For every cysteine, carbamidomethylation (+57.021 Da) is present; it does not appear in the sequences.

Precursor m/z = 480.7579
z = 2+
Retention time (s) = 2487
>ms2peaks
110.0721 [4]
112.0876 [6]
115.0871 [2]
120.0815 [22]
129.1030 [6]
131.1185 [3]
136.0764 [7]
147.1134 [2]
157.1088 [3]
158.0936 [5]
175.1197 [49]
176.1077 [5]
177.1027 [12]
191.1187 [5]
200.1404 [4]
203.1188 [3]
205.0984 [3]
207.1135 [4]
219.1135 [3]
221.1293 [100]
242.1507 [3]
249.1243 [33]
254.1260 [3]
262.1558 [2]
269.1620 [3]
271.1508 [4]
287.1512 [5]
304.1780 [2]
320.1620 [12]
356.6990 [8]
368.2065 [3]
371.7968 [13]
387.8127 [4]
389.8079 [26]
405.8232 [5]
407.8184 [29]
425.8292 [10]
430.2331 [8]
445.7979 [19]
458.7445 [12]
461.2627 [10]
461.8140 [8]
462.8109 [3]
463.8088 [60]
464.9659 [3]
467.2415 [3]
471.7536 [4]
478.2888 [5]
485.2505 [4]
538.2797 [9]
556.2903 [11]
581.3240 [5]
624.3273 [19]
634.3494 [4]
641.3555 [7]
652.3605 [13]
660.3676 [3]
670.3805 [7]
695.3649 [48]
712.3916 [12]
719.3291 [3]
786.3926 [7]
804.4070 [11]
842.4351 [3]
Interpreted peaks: 112.0876 imm(R-NH3), 120.0815 imm(F), 136.0764 imm(Y), 157.1088 y1-H2O, 158.0936 y1-NH3, 175.1197 y1, 191.1187 internal FA-CO, 219.1135 internal FA, 221.1293 a2, 249.1243 b2, 304.1780 internal FR, 320.1620 b3, 356.6990 y5++, 430.2331 y6++, 461.2627 y3-NH3, 467.2415 internal YFR, 471.7536 prec-H2O++, 478.2888 y3, 538.2797 internal AYFR, 624.3273 y4-NH3, 641.3555 y4, 695.3649 y5-NH3, 712.3916 y5, 786.3926 b6, 842.4351 y6-NH3
Suggested sequence: TFAYFRR
Confidence: 98%
Cleavages seen: 5 of 6; Protein: Forkhead box protein P2 (FOXP2, O15409); Position in protein: 537-543; Species: Homo sapiens; Measured neutral mass: 959.501 Da; Order taken from the database: F5-R6

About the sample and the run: The sample was obtained from Homo sapiens. Protease: trypsin. Peptide fragmentation: HCD.